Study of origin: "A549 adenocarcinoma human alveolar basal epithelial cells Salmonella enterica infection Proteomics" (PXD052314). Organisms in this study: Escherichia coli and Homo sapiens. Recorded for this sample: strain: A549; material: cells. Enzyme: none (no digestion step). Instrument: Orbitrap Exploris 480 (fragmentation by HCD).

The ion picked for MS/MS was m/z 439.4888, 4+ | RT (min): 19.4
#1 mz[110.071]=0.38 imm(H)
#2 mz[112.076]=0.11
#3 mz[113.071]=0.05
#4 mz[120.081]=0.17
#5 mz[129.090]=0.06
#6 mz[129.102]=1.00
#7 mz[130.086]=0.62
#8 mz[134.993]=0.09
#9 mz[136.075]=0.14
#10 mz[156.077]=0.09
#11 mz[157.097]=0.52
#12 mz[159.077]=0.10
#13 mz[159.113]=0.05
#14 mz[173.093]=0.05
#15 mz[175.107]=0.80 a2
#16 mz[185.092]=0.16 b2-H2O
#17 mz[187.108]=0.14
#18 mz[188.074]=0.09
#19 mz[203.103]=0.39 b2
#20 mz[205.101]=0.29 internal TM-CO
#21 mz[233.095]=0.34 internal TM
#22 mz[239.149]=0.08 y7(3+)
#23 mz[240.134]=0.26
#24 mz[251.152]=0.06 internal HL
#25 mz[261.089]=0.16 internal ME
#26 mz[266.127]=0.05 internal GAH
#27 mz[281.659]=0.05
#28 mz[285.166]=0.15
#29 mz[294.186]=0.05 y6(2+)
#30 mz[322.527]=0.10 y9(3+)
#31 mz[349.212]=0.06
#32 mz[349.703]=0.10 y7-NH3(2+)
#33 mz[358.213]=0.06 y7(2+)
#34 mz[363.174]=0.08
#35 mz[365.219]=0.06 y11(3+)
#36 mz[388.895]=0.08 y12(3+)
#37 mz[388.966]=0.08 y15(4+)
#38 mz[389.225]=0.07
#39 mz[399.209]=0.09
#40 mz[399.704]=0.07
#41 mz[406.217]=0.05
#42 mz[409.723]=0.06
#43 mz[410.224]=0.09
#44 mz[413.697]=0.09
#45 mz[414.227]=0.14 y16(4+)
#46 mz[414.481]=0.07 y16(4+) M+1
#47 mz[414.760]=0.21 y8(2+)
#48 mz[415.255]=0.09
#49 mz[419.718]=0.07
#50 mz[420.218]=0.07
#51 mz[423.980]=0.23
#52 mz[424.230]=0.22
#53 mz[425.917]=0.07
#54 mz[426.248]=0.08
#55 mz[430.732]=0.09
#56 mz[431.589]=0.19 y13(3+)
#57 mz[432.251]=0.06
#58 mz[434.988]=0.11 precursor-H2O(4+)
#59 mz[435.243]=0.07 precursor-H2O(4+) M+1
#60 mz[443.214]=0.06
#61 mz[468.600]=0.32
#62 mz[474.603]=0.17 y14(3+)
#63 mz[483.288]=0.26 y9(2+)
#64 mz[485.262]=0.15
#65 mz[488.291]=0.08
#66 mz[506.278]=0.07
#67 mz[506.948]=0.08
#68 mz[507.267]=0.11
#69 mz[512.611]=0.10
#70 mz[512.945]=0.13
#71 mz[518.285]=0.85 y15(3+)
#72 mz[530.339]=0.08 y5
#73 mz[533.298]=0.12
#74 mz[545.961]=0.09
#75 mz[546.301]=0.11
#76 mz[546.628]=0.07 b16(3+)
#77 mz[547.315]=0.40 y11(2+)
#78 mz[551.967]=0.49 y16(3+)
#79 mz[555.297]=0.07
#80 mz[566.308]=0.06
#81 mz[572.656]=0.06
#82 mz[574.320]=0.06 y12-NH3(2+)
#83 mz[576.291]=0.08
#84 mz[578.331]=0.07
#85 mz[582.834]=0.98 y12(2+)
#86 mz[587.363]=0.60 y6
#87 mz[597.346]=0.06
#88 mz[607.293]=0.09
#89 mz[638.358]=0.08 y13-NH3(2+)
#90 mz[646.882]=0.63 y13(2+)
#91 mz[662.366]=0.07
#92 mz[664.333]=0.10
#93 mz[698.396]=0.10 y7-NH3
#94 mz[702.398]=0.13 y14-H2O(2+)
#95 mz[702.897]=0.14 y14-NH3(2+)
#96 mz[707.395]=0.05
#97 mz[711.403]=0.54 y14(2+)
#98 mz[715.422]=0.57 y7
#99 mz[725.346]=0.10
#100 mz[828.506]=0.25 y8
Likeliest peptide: TTMEKAGAHLQGGAKRV (99%)
Modified residues: none
Formula: C73H127N25O23S
Calculated monoisotopic mass: 1753.9257 Da
Precursor error: +0.2 ppm
Share of listed intensity explained: 58%
Taxon: Homo sapiens
Neutral mass: 1753.926 Da
Stretches of unproven order: G7-A8, G13-R16